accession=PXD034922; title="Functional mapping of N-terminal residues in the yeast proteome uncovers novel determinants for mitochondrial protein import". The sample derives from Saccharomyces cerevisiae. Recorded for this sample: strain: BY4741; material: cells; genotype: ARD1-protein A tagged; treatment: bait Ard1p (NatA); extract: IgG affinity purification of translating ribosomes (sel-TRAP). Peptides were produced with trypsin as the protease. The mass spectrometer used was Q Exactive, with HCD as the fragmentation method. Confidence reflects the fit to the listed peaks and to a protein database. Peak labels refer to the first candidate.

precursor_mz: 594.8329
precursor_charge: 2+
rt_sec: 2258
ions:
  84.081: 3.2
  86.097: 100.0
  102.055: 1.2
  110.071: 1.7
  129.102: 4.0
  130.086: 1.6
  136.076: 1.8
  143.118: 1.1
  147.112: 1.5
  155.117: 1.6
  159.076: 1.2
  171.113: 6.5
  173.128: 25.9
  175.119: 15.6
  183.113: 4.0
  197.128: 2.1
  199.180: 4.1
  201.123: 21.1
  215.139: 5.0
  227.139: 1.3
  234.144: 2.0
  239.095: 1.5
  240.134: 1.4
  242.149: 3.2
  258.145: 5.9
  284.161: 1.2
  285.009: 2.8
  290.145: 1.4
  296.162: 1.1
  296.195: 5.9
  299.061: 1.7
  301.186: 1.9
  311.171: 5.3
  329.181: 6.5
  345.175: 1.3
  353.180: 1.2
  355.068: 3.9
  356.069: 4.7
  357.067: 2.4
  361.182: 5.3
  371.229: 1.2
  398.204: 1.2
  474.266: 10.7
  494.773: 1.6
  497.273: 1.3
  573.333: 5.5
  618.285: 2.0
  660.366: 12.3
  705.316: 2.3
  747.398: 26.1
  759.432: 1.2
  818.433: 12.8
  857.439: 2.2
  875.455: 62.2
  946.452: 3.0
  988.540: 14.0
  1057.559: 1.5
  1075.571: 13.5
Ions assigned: 175.12 = y1+ +R | 290.15 = y2+ +D | 361.18 = y3+ +A | 474.27 = y4+ +I | 573.33 = y5+ +V | 660.37 = y6+ +S | 747.40 = y7+ +S | 818.43 = y8+ +A | 875.46 = y9+ +G | 988.54 = y10+ +I | 494.77 = y10++ | 1075.57 = y11+ +S | 201.12 = b2+ +IS | 371.23 = b4+ +IG | 857.44 = y9-H2O+ | 1057.56 = y11-H2O+ | 183.11 = b2-H2O+ | 296.20 = b3-H2O+ | 173.13 = a2+ | 143.12 = int(IG-CO) | 159.08 = int(AS) | 171.11 = int(IG) | 240.13 = int(SIG-H2O) | 242.15 = int(IGA) | 258.15 = int(SIG) | 329.18 = int(SIGA) | 345.18 = int(ASSV) | 86.10 = imm L/I
Best hit: ISIGASSVIADR (confident)
Elemental formula: C50H89N15O18
Monoisotopic mass: 1187.6510 Da
Mass error: +0.2 ppm
Backbone bonds with an ion: 11 of 11
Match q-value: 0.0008
Protein's organism: Saccharomyces cerevisiae
Measured neutral mass: 1187.651 Da